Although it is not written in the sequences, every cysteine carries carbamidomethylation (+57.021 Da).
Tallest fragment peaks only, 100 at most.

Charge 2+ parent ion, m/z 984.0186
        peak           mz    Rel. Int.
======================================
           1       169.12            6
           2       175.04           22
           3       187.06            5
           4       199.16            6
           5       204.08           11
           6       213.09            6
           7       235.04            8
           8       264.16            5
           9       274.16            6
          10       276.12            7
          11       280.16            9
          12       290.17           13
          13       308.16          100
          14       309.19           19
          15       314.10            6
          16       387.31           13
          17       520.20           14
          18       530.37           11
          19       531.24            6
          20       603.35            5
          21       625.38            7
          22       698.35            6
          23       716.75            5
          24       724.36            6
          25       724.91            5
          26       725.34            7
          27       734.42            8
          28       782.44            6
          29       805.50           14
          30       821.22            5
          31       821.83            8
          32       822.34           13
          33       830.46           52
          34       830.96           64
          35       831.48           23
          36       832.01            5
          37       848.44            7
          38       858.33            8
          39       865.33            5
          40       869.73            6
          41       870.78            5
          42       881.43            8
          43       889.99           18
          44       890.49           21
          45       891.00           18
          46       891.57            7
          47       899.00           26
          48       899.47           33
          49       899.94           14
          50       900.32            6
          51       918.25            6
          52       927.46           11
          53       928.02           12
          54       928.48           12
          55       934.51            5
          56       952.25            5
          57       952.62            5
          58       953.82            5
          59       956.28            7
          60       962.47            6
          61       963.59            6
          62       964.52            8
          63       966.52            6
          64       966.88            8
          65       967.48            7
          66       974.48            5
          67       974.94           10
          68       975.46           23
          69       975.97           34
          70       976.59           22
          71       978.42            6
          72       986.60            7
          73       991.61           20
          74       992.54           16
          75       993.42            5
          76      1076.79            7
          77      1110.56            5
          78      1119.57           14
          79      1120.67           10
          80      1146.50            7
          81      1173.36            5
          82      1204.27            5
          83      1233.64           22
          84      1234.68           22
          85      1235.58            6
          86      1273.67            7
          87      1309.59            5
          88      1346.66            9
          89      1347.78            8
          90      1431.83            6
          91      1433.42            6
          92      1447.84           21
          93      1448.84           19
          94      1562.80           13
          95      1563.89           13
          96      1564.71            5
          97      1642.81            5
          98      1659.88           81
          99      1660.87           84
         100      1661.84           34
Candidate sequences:
1) LGHPDTLNQGEFKE(me)LVR	85%
Modifications: methylation on E14 | Formula: C87H139N25O27 | Calculated monoisotopic mass: 1966.0272 Da | Precursor mass error: -2.3 ppm | Explained intensity: 53% | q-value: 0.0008 | Protein match: Protein S100-A9 (S100A9, P06702) | Protein's organism: Homo sapiens | Stretches of unproven order: none
Assignments:
175.04 y(1)
274.16 y(2)
280.16 a(3)
290.17 b(3)-H2O
308.16 b(3)
387.31 y(3)
520.20 b(5)
530.37 y(4)
603.35 b(6)-H2O
724.36 y(12)^2
734.42 b(7)
805.50 y(6)
830.46 y(14)^2 or b(8)-H2O
848.44 b(8)
889.99 y(15)-H2O^2
899.00 y(15)^2
927.46 y(16)^2
934.51 y(7)
974.48 y(8)-NH3
974.94 precursor-H2O^2
975.97 precursor-NH3^2
991.61 y(8)
992.54 y(8) iso1
1119.57 y(9)
1120.67 y(9) iso1
1233.64 y(10)
1309.59 b(12)
1346.66 y(11)
1347.78 y(11) iso1
1447.84 y(12)
1448.84 y(12) iso1
1562.80 y(13)
1563.89 y(13) iso1
1642.81 y(14)-NH3
1659.88 y(14)
1660.87 y(14) iso1

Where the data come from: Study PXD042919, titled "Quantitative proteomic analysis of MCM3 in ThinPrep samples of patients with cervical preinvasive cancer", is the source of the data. The material is from Homo sapiens. Sample conditions: material: cervical cytology cells (ThinPrep liquid-based sample); method: Orbitrap Fusion, DDA. The proteins were cleaved with trypsin. MS2 resolution: low (0.5 m/z tolerance).